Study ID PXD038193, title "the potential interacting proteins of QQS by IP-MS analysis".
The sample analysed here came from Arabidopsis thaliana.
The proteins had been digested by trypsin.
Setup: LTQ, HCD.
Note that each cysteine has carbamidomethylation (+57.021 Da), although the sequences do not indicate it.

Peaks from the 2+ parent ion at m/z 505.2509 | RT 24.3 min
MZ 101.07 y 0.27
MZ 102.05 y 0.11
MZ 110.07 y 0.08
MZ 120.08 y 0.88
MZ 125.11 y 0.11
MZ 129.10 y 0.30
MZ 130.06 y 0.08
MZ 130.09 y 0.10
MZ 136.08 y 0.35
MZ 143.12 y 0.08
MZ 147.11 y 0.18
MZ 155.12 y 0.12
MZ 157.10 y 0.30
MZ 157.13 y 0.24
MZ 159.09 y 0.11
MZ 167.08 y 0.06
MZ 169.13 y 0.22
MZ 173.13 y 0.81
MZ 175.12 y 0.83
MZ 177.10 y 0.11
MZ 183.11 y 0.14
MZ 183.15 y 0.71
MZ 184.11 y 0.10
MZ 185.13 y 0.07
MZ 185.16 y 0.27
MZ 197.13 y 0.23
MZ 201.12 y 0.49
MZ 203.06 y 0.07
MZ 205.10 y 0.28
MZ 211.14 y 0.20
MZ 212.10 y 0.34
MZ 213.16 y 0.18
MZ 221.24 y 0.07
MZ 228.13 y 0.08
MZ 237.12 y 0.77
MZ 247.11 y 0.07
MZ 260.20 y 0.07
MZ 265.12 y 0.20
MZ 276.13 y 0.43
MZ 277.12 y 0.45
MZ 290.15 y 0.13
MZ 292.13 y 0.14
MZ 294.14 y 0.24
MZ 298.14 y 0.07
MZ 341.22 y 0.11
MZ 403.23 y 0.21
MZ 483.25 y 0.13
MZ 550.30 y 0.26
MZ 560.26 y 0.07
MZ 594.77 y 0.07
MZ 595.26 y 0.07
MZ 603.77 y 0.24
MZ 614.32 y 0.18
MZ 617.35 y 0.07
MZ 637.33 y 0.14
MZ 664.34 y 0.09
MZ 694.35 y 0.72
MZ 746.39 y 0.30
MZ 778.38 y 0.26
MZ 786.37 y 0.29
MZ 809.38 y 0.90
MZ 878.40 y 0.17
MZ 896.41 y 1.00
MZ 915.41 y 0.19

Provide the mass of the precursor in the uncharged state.
The neutral mass is 1008.487 Da, from (m/z − 1.00728) × 2.

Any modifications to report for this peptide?
No modification to report.

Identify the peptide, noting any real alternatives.
* LSDGSFLDR (very strong)

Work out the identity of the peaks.
y8: 896.41
y7: 809.38
imm(F): 120.08
y1: 175.12
a2: 173.13
y6: 694.35
b2: 201.12
y4: 550.30
y3: 403.23
y8-H2O: 878.40
y5: 637.33
int GSF: 292.13
b2-H2O: 183.11
y2: 290.15
int SD: 203.06
b3-H2O: 298.14